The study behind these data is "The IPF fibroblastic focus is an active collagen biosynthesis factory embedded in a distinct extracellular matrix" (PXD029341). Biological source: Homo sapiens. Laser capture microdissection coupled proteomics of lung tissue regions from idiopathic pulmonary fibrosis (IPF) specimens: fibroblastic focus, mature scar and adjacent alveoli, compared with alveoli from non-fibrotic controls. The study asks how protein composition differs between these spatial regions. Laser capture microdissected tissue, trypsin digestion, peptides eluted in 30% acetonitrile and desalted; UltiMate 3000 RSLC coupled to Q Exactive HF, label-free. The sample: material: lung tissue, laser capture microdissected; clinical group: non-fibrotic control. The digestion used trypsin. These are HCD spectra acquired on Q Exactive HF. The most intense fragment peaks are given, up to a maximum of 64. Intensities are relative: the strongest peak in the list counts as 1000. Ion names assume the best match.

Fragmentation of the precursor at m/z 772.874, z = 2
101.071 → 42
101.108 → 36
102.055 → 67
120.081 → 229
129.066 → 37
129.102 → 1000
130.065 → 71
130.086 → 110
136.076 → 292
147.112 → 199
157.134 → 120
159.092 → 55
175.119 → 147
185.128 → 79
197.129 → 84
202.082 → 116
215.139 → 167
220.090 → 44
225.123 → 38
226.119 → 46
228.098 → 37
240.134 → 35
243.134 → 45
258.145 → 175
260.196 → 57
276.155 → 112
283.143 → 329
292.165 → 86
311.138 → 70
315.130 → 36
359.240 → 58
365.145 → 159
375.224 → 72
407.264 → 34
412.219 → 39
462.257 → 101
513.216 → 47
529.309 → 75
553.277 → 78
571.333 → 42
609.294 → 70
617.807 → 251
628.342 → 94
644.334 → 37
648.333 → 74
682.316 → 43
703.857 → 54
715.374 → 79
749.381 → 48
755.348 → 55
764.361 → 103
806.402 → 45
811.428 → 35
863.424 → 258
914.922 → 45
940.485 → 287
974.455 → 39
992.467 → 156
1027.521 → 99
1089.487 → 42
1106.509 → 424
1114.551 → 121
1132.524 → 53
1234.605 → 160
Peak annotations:
- 147.112: y1
- 276.155: y2
- 375.224: y3
- 462.257: y4
- 648.333: y5
- 749.381: y6
- 806.402: y7
- 863.424: y8
- 992.467: y9
- 1106.509: y10
- 1234.605: y11
- 617.807: y11 2+
- 311.138: b2
- 553.277: b4
- 682.316: b5
- 129.102: y1-H2O
- 130.086: y1-NH3
- 258.145: y2-H2O
- 974.455: y9-H2O
- 1089.487: y10-NH3
- 609.294: y11-NH3 2+
- 283.143: a2
- 764.361: precursor-NH3 2+
- 292.165: internal-YK
- 101.108: imm. K
- 102.055: imm. E
- 120.081: imm. F
- 136.076: imm. Y
- 159.092: imm. W
Peptide call: FYKNEGGTWSVEK
Confidence: confident
Modifications: none
Elemental formula: C71H101N17O22
Calculated monoisotopic mass: 1543.7307 Da
Matched intensity: 64%
Bond coverage: 11 of 12
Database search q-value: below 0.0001
Protein match: Methanethiol oxidase (SELENBP1, Q13228)
Protein's organism: Homo sapiens
Precursor neutral mass: 1543.733 Da